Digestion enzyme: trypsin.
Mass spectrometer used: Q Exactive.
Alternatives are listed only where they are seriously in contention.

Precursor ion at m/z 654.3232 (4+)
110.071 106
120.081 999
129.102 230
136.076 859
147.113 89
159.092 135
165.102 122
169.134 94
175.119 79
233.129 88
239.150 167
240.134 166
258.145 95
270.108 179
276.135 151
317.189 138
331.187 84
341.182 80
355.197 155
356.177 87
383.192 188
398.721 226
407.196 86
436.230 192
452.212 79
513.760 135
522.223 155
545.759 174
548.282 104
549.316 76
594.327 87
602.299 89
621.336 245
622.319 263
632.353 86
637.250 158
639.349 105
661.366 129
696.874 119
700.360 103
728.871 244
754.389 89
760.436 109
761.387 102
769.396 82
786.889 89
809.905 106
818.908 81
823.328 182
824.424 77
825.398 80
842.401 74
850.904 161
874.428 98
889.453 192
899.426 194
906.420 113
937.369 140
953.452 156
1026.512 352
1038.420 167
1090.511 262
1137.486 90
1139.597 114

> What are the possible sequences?
QKPDGIFQEDGPVIHQEM[+15.9949]IGGFR
Certainty: 99%
Other contenders: none close

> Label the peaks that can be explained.
imm(H) at 110.071, b2-H2O++ at 120.081, y1 at 175.119, b2-H2O at 239.150, b2-NH3 at 240.134, PDG internal at 270.108, KPD internal at 341.182, PDGI internal at 383.192, y4 at 436.230, b4-NH3 at 452.212, y9-CH4SO++ at 513.760, y9++ at 545.759, y5 at 549.316, y10++ at 602.299, b6-H2O at 621.336, b6-NH3 at 622.319, y6-CH4SO at 632.353, b6 at 639.349, y13-CH4SO++ at 696.874, y12++ at 700.360, y13++ at 728.871, b7-NH3 at 769.396, y15-CH4SO++ at 818.908, y7 at 825.398, y15-NH3++ at 842.401, y15++ at 850.904, y8-CH4SO at 889.453, y16-NH3++ at 906.420, y8 at 953.452, y9-CH4SO at 1026.512, y9 at 1090.511, y10-CH4SO at 1139.597
Probably mixed in: YPIEHGIITNWDDMEK [z=3] - y1 at 147.113, y3 at 407.196, y4 at 522.223, y5 at 637.250, y6 at 823.328, y7 at 937.369, y8 at 1038.420